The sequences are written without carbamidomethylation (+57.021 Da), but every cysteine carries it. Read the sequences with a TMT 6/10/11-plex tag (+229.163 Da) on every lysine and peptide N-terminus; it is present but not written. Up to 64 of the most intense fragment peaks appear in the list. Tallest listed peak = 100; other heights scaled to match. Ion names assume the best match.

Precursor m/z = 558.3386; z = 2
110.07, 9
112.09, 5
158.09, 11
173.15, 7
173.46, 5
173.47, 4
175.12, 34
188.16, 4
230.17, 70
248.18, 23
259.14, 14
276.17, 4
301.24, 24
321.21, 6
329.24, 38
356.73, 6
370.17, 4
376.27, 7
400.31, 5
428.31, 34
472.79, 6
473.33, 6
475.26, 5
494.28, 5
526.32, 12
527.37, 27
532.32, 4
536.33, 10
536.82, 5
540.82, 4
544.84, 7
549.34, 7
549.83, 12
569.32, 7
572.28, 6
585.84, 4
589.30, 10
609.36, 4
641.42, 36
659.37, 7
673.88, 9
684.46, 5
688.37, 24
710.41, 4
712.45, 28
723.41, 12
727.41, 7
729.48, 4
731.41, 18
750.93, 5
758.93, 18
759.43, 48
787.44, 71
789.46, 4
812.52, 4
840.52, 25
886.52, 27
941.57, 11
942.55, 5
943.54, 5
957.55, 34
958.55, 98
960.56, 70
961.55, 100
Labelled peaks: 175.12 (y1+) | 276.17 (y2+) | 475.26 (y4+) | 589.30 (y5+) | 688.37 (y6+) | 787.44 (y7+) | 329.24 (b1+) | 428.31 (b2+) | 527.37 (b3+) | 641.42 (b4+) | 712.45 (b5+) | 840.52 (b6+) | 941.57 (b7+) | 158.09 (y1-NH3+) | 259.14 (y2-NH3+) | 572.28 (y5-NH3+) | 301.24 (a1+) | 400.31 (a2+) | 684.46 (a5+) | 812.52 (a6+) | 549.34 (precursor-H2O++) | 549.83 (precursor-NH3++) | 112.09 (imm(R-NH3)) | 230.17 (whole tag)
Assignment: VVVNAQTR
Match confidence: almost certain, 99%
Elemental formula: C45[13C]4H87N14[15N]O14
Theoretical neutral mass: 1114.6661 Da
Precursor error: -3.1 ppm
Protein's organism: Chaetomium thermophilum
Observed mass: 1114.663 Da
Order taken from the database: none

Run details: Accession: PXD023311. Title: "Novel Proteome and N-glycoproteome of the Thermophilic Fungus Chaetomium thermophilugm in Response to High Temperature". The biological material was derived from Thermochaetoides thermophila. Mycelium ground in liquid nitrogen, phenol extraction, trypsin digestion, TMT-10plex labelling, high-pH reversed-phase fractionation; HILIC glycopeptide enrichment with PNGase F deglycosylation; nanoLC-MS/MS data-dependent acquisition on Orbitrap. The sample: strain: CGMCC 3.17990; material: mycelium; medium: CCM medium; time: 3 days growth; temperature: 30, 50 and 55 °C mixed in one TMT set; fraction: 3. Protease for the digest: trypsin. Recorded with HCD fragmentation (instrument: Q Exactive Plus).